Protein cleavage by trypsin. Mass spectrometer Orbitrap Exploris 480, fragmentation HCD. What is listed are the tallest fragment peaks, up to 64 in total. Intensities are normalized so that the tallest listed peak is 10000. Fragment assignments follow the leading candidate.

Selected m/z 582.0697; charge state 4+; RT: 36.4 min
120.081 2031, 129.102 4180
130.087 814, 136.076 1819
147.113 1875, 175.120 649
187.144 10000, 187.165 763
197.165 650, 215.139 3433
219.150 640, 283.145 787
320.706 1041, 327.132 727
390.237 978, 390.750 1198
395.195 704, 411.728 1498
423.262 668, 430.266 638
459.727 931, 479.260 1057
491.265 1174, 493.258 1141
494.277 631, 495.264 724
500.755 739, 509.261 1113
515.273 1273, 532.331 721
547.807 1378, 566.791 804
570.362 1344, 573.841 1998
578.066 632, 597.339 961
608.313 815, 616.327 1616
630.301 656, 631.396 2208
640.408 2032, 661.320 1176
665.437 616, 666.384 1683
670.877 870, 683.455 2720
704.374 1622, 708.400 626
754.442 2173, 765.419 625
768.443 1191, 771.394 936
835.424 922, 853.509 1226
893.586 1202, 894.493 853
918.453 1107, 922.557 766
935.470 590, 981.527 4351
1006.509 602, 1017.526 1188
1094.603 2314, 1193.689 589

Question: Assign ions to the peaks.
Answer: y1 = 147.113, y3 = 423.262, y5 = 666.384, y6++ = 390.237, y7 = 894.493, y8 = 981.527, y8++ = 491.265, y9 = 1094.603, y9++ = 547.807, y10 = 1193.689, y10++ = 597.339, y11++ = 670.877, y15++ = 935.470, y17+++ = 704.374, b2 = 215.139, b6 = 708.400, b7++ = 411.728, b8++ = 493.258, b9++ = 566.791, b10++ = 616.327, y1-H2O = 129.102, y1-NH3 = 130.087, a2 = 187.144, imm(F) = 120.081, imm(Y) = 136.076

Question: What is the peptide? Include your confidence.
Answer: TILKDHNYFVISDLDKYLK
How sure: 99%

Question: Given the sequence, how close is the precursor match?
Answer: That is an error of +3.5 ppm, since the calculated m/z is 582.0677.

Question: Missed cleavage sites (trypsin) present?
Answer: 2, located after K4 and K16.

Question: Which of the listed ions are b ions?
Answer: b2, b6, b7, b8, b9 and b10.

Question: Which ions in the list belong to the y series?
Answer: y1, y3, y5, y6, y7, y8, y9, y10, y11, y15 and y17.